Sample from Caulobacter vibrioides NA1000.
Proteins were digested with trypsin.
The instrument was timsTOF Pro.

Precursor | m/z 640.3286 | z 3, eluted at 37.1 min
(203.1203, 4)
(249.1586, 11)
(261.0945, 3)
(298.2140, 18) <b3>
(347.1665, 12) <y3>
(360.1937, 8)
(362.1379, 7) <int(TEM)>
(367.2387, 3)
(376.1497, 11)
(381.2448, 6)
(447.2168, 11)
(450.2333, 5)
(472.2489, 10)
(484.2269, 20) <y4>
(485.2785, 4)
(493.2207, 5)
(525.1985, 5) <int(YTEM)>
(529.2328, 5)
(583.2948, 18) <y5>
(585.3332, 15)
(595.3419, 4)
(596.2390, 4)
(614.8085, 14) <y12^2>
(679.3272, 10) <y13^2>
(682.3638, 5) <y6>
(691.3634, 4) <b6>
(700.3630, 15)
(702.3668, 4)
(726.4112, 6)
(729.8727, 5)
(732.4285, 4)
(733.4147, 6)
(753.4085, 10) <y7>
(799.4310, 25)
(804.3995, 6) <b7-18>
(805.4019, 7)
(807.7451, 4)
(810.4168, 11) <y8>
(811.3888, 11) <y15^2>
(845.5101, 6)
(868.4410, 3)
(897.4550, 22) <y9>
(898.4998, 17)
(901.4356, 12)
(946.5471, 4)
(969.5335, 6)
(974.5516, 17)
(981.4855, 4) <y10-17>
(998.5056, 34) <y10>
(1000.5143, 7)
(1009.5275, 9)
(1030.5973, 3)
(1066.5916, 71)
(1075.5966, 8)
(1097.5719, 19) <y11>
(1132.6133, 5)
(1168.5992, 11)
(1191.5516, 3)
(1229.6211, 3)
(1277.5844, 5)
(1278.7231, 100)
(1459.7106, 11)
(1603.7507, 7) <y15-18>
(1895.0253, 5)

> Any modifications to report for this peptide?
No, there is none to report.

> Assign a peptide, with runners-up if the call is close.
ALLYTEMVTSGAVVHGDR
How sure: 99%
Likely interfering peptide: LRPFFALETGK, charge 2, m/z 639.86; its peaks: b7 845.51, b8 974.55, b9 1075.60, b10 1132.61